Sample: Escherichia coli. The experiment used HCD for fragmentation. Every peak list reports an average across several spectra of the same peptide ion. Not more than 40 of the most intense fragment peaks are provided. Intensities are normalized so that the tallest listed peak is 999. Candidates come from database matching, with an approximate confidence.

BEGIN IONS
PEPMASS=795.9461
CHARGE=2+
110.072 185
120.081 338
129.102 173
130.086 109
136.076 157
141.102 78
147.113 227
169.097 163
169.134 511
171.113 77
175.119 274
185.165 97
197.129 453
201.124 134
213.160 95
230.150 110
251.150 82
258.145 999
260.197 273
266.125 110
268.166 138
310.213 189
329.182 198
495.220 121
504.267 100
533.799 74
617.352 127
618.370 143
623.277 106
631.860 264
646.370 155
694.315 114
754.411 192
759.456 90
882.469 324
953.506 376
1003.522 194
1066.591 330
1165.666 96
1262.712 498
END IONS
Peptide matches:
1. SGIAPVLAGAHLEDLK (confidence 0.99)
Formula: C71H119N19O22
Matched intensity: 80%
Source protein: NADH-quinone oxidoreductase subunit G (nuoG, P33602)
Position in protein: 889-904
Species: Escherichia coli
Residues the ladder does not order: S1-I3, G9-A10, E13-D14
Ion assignments: imm(H) at 110.07 | y(1)-H2O at 129.10 | y(1)-NH3 at 130.09 | int AP-CO at 141.10 | y(1) at 147.11 | int AP at 169.10 | int PV-CO at 169.13 | int GI at 171.11 | int VL-CO at 185.17 | int PV at 197.13 | int VL at 213.16 | a(3) at 230.15 | int HL at 251.15 | b(3) at 258.15 | y(2) at 260.20 | int GAH at 266.13 | int APV at 268.17 | int PVL at 310.21 | b(4) at 329.18 | int HLED at 495.22 | y(4) at 504.27 | y(10)^2+ at 533.80 | y(5) at 617.35 | y(12)^2+ at 631.86 | y(6) at 754.41 | y(8) at 882.47 | y(9) at 953.51 | y(10) at 1066.59 | y(11) at 1165.67 | y(12) at 1262.71